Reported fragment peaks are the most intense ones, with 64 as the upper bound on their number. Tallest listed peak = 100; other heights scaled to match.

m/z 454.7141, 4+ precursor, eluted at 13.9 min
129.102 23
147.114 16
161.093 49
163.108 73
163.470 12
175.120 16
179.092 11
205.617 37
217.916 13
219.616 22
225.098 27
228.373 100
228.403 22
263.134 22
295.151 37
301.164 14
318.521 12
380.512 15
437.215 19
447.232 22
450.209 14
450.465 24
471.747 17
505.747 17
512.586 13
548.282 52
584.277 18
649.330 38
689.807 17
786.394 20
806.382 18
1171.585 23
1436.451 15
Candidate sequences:
#1 RSGHSGSHHSHTTSQGR (99%)
Modified residues: none; Mass error: +0.2 ppm; Matched intensity: 37%; Protein match: Filaggrin (FLG, P20930); Protein's organism: Homo sapiens; Stretches of unproven order: R1-G3, G6-H8, S14-G16
Matched peaks:
129.102 23 ?
147.114 16 ?
161.093 49 ?
163.108 73 ?
163.470 12 ?
175.120 16 y1
179.092 11 ?
205.617 37 ?
217.916 13 ?
219.616 22 b4^2+
225.098 27 ?
228.373 100 ?
228.403 22 ?
263.134 22 b5^2+
295.151 37 ?
301.164 14 b3
318.521 12 ?
380.512 15 ?
437.215 19 y8^2+
447.232 22 y4
450.209 14 precursor-18^4+
450.465 24 precursor-17^4+
471.747 17 ?
505.747 17 y9^2+
512.586 13 ?
548.282 52 y5
584.277 18 ?
649.330 38 y6
689.807 17 y13^2+
786.394 20 y7
806.382 18 b8
1171.585 23 ?
1436.451 15 ?

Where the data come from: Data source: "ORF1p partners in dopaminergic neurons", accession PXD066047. The study covers Homo sapiens and Mus musculus. The sample: material: differentiated dopaminergic neurons. Digestion was done with trypsin. Peptides were fragmented with HCD and the spectra were recorded on Orbitrap Exploris 480.